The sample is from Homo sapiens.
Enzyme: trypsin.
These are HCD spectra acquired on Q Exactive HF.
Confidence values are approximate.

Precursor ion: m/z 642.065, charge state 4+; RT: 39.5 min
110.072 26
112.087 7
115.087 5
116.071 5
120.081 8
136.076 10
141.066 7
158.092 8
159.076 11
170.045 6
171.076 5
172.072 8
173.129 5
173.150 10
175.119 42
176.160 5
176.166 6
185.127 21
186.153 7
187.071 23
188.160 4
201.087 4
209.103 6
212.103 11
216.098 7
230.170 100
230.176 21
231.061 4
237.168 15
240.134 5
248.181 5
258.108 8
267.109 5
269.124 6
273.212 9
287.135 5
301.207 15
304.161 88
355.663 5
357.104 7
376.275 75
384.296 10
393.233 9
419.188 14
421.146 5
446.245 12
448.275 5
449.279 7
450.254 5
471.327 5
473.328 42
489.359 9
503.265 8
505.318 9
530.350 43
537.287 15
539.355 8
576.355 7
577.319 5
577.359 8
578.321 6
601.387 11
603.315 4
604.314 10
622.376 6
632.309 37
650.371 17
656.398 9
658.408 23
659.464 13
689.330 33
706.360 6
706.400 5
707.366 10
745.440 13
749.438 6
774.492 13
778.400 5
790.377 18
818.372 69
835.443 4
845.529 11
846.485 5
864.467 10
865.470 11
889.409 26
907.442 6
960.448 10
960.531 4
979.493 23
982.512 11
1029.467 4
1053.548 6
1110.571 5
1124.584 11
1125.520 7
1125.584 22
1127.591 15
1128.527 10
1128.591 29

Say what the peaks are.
[(230.170, "whole tag"), (376.275, "y1"), (818.372, "b6"), (530.350, "y3"), (473.328, "y2"), (632.309, "b4"), (689.330, "b5"), (889.409, "b7"), (658.408, "y5"), (790.377, "a6"), (237.168, "y2++"), (745.440, "y6"), (446.245, "b2"), (601.387, "y4"), (604.314, "a4"), (960.448, "b8"), (503.265, "b3"), (258.108, "internal GEA"), (216.098, "internal SGA"), (846.485, "y7"), (1029.467, "b9-H2O"), (960.531, "y8")]

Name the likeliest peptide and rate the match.
[TMT6plex]-SEGEGEAASADDGSLNTSGAGPK[TMT6plex]
Chance of being right: 99%
Probably co-isolated: [TMT6plex]-YGSIVDDER, charge 2, m/z 641.83; its peaks: y1 175.119, y2 304.161, y3 419.188, b2 450.254, b3 537.287, b4 650.371, b5 749.438, b6 864.467, b7 979.493